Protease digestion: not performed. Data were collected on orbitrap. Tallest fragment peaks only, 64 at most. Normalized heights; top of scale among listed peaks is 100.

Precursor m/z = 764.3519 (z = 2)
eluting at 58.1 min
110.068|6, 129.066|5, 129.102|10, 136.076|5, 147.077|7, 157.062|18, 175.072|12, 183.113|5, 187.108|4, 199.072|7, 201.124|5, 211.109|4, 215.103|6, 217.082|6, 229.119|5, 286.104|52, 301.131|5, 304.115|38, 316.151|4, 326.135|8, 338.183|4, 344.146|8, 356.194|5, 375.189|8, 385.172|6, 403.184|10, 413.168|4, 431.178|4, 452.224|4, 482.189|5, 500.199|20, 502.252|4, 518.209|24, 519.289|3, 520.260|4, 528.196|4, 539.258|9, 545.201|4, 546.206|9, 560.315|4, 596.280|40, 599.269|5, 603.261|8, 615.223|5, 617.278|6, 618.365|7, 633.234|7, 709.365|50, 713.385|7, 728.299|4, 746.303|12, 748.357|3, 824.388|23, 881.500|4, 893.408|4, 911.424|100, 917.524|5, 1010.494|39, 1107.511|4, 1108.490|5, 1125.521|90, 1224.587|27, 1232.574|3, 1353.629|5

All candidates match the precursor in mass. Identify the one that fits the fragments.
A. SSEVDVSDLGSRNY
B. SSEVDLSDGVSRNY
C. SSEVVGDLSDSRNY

Answer: A (SSEVDVSDLGSRNY).

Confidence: 0.99
What each peak is: 911.42 [y8+], 1125.52 [y10+], 286.10 [b3-H2O+], 709.37 [y6+], 596.28 [y5+], 1010.49 [y9+], 304.12 [b3+], 1224.59 [y11+], 518.21 [b5+], 824.39 [y7+], 500.20 [b5-H2O+], 157.06 [b2-H2O+], 175.07 [b2+], 403.18 [b4+], 539.26 [y4+], 326.14 [int. EVD-H2O], 375.19 [a4+], 344.15 [int. EVD], 199.07 [int. SE-H2O], 147.08 [a2+], 617.28 [b6+], 217.08 [int. SE], 215.10 [int. VD], 385.17 [b4-H2O+], 201.12 [int. EV-CO], 229.12 [int. EV], 136.08 [imm. Y], 1353.63 [y12+], 1108.49 [y10-NH3+], 599.27 [b6-H2O+], 452.22 [y3+], 1107.51 [y10-H2O+], 431.18 [int. SEVD], 893.41 [y8-H2O+], 187.11 [int. VS], 316.15 [int. SEV], 211.11 [int. EV-H2O], 1232.57 [b12+]